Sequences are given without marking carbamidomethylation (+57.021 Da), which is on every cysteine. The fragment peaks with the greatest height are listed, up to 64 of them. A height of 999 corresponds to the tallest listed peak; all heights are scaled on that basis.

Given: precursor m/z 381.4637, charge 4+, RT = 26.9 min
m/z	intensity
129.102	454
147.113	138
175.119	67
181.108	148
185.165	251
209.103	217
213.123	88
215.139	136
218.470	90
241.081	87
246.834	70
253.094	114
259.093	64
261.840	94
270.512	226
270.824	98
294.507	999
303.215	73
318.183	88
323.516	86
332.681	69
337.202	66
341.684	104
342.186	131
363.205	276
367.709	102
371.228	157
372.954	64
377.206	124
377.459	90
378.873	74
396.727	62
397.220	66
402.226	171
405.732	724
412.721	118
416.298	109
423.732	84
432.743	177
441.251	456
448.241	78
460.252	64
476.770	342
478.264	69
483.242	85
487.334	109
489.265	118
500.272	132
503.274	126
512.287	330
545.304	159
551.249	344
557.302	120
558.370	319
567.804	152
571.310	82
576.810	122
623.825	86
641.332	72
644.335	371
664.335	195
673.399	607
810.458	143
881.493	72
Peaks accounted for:
y1 +K 147.113
y2 +R 303.215
y3 +L 416.298
y4 +A 487.334
y5 +A 558.370
y6 +D 673.399
y6^2 337.202
y7 +H 810.458
y7^2 405.732
y7^3 270.824
y8 +A 881.493
y8^2 441.251
y8^3 294.507
y9^2 +A 476.770
y9^3 318.183
y10^2 +A 512.287
y11^2 +E 576.810
y12^2 +E 641.332
b3 +KLE 371.228
b4 +E 500.272
b5 +A 571.310
b9^2 483.242
y1-H2O 129.102
y7-H2O^2 396.727
y7-NH3^2 397.220
y8-NH3^2 432.743
y11-H2O^2 567.804
parent-NH3^4 377.206
int AH-CO 181.108
int AH 209.103
int EE-H2O 241.081
int HD 253.094
int EE 259.093
parent-NH3^4 M+1 377.459
Suggested sequence: KLEEAAAHDAALRK
Est. probability: 99%
Theoretical neutral mass: 1521.8263 Da | Matched intensity: 64% | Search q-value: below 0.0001 | Taxon: Trichoplusia ni | Observed mass: 1521.826 Da | Order not shown by the fragments: K1-L2

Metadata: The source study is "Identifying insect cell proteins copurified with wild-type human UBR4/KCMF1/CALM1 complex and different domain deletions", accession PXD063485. The sample material stems from Trichoplusia ni. The sample: strain: High Five cells; material: purified recombinant human UBR4/KCMF1/CALM1 complex with copurified insect proteins; extract: HisTrap affinity and size-exclusion purification. The digest was prepared with trypsin. Spectra from Orbitrap Exploris 480, fragmentation method HCD.